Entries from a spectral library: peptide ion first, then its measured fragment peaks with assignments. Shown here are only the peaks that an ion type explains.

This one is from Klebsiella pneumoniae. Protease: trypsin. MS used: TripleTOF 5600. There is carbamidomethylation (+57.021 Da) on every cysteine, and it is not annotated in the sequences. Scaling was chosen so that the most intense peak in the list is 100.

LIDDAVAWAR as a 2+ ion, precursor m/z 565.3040
MZ=86.097|INT=100 [immonium L/I] MZ=158.093|INT=2 [y1-NH3] MZ=159.076|INT=2 [internal DA-CO] MZ=159.091|INT=2 [immonium W] MZ=175.119|INT=12 [y1] MZ=187.072|INT=1 [internal DA] MZ=199.181|INT=57 [a2] MZ=203.066|INT=1 [internal DD-CO] MZ=227.176|INT=7 [b2] MZ=229.131|INT=2 [y2-NH3]
MZ=231.062|INT=2 [internal DD] MZ=246.157|INT=4 [y2] MZ=258.123|INT=2 [internal AW] MZ=302.098|INT=6 [internal DDA] MZ=342.203|INT=2 [b3] MZ=432.237|INT=2 [y3] MZ=503.273|INT=9 [y4] MZ=602.342|INT=7 [y5] MZ=673.379|INT=11 [y6] MZ=788.402|INT=6 [y7]
MZ=903.433|INT=9 [y8]
Est. probability: 99%